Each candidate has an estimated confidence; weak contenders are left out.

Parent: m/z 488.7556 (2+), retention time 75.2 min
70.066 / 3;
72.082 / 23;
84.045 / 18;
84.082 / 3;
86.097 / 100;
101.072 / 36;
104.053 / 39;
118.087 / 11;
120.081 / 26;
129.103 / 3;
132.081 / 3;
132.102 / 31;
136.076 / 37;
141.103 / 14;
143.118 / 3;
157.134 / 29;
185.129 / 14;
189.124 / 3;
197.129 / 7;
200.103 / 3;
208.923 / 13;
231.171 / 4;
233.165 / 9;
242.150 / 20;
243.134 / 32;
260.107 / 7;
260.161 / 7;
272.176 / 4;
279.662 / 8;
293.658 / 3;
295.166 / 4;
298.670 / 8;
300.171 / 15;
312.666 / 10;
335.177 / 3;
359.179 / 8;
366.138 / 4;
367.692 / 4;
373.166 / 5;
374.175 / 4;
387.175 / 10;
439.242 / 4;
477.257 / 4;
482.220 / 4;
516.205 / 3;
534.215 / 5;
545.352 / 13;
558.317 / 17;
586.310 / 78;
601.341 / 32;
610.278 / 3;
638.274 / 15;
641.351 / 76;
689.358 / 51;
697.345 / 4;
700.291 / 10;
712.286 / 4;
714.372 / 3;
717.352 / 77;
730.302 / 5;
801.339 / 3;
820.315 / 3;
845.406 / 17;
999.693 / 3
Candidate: GPRGAFMQL, very high, 98%
Monoisotopic mass: 975.4960 Da | Precursor mass error: +0.6 ppm | Share of listed intensity explained: 57% | Cleavages seen: 4 of 8 | Source protein: Up-regulator of cell proliferation (URGCP, Q8TCY9) | Position in protein: 724-732 | Precursor neutral mass: 975.497 Da | Order not fixed by the main ion series: G1-A5
Ion assignments: {"70.066": "immonium P", "84.045": "immonium Q-NH3", "86.097": "immonium L/I", "101.072": "immonium Q", "104.053": "immonium M", "120.081": "immonium F", "132.102": "y1", "242.150": "y2-H2O", "243.134": "y2-NH3", "260.107": "MQ internal", "260.161": "y2", "293.658": "b6++", "359.179": "b7++", "374.175": "y3-NH3", "439.242": "b5", "558.317": "a6", "586.310": "b6", "689.358": "a7", "717.352": "b7", "845.406": "b8"}

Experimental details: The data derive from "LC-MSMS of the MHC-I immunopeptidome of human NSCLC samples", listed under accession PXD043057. The sample was obtained from Homo sapiens. Experimental condition: material: lung tumor tissue; clinical group: non-small cell lung carcinoma; extract: MHC class I immunoprecipitation (W6/32), eluted peptides. Prep note: protease digestion skipped. The mass spectrometer was orbitrap.